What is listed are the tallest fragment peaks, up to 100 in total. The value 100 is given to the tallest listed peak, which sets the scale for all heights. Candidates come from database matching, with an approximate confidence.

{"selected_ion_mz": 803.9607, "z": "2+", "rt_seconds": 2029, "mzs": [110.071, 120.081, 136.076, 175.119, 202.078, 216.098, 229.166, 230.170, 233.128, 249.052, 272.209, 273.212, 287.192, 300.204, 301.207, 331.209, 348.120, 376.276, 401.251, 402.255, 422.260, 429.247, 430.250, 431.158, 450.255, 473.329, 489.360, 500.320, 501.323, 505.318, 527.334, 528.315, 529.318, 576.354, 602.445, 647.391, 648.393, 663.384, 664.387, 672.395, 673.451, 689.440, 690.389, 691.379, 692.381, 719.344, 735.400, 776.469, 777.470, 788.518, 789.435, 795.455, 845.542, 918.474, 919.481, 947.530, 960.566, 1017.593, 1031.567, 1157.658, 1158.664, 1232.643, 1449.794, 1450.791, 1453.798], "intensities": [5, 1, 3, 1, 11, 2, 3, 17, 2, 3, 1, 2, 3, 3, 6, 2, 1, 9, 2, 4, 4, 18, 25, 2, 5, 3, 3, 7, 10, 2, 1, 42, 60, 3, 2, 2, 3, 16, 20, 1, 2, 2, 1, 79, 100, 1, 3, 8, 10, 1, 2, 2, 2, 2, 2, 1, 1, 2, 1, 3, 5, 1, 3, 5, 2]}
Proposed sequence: [TMT6plex]-GYPIEQ[Deamidated]IAEK[TMT6plex] (probable, 85%) / other (outside chance, 15%)
Mods: a TMT 6/10/11-plex tag on the N-terminus, deamidation on Q6 and a TMT 6/10/11-plex tag on K10
Intensity explained: 10%
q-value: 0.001
Stretches of unproven order: P3-I4
Identified fragments: 376.276 y1; 505.318 y2; 576.354 y3; 689.440 y4; 947.530 y6; 1157.658 y8; 287.192 b1; 450.255 b2; 789.435 b5; 918.474 b6; 1031.567 b7; 422.260 a2; 136.076 Imm-Y; 230.170 intact tag

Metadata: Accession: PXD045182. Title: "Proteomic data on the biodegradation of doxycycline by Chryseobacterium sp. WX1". Origin (species): Chryseobacterium sp. P567. Sample conditions: strain: WX1; material: cells; time: 24 h; medium: doxycycline degradation medium. Digested with trypsin. MS/MS on Orbitrap Exploris 480, fragmentation by HCD.